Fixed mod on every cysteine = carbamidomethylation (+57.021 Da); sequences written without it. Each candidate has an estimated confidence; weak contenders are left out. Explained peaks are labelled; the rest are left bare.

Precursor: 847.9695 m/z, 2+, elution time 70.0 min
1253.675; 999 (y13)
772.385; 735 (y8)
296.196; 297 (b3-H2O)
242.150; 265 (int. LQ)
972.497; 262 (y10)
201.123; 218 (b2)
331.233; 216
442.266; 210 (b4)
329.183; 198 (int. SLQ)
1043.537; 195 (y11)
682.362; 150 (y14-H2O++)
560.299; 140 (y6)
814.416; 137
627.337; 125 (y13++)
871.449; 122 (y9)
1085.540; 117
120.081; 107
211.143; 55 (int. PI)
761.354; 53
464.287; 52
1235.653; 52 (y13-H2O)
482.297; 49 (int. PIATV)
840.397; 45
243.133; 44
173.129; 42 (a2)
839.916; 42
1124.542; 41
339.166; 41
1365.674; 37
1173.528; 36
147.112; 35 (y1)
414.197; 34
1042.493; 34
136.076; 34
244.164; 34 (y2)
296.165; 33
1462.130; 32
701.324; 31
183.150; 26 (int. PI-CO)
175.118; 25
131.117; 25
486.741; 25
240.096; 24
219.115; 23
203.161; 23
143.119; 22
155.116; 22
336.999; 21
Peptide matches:
#1 ISLQPIATVPN(+0.98)GGTTPK (very high)
Modifications: deamidation on N11
Error: -0.4 ppm
Taxon: Homo sapiens
Neutral mass: 1693.924 Da

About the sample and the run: Sampled organism(s): Homo sapiens. Recorded for this sample: strain: U2OS; treatment: hydroxyurea; time: 2 h; extract: His10-SUMO-2 conjugate purification (denaturing). Protein cleavage by trypsin. Fragmentation by HCD.